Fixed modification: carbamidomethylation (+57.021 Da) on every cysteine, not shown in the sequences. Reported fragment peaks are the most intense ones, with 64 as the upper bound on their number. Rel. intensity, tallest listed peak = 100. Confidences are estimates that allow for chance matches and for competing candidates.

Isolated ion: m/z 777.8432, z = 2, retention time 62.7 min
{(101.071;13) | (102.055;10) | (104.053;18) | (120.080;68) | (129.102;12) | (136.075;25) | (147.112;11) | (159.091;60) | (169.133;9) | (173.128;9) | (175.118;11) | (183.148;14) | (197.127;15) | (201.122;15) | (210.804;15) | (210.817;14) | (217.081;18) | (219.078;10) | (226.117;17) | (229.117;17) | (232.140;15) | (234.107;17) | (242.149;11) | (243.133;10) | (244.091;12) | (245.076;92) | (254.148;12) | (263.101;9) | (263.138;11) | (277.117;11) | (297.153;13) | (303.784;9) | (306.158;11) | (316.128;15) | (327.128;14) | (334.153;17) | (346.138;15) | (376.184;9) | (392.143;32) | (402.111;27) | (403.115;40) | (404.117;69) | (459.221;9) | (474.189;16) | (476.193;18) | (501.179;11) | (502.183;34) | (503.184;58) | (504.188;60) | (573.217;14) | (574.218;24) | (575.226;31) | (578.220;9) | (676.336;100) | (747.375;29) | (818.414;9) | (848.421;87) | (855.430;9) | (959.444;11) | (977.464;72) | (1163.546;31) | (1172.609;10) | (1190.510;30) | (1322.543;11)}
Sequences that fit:
* DEFWETAPAFEGR (prob. 0.99)
Molecular formula: C71H95N17O23
Theoretical neutral mass: 1553.6787 Da
Backbone bonds with an ion: 8 of 12
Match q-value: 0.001
Neutral mass: 1553.672 Da
Residues whose order the peaks leave open: D1-E2, P8-E11
Peak labels: 102.06 -> imm. E; 120.08 -> imm. F; 159.09 -> imm. W; 175.12 -> y1; 217.08 -> a2; 232.14 -> y2; 245.08 -> b2; 277.12 -> int EF; 306.16 -> int FW-28; 316.13 -> int WE; 334.15 -> int FW; 392.14 -> b3; 578.22 -> b4; 676.34 -> y6; 747.38 -> y7; 848.42 -> y8; 977.46 -> y9; 1163.55 -> y10

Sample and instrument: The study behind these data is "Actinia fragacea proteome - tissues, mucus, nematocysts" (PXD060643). Derived from Actinia fragacea. Experimental condition: extract: SDT buffer protein extract, trypsin digest. The protein sample was treated with trypsin for digestion. The instrument was Q Exactive HF, and the fragmentation method was HCD.